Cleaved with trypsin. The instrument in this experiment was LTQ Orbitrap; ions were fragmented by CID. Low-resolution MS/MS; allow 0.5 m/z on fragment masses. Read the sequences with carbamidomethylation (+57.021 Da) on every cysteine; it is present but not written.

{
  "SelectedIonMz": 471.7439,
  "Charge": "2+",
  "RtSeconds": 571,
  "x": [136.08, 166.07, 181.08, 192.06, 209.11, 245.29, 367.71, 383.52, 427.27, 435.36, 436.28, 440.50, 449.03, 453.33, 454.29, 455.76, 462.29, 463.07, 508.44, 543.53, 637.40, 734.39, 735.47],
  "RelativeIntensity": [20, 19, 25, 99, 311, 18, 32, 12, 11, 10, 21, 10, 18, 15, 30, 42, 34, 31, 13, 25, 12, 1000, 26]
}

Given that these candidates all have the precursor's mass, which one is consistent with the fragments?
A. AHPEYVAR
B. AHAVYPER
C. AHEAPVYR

AHPEYVAR (A). Looking at matched b and y ions, we get 7 for A, 4 for B and 4 for C.

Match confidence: near certain
Assigned peaks: {"y(6)": 734.39, "b(2)": 209.11, "b(2)-17": 192.06, "y(6)(2+)": 367.71, "y(6)+i": 735.47, "a(2)": 181.08, "y(7)(2+)": 436.28}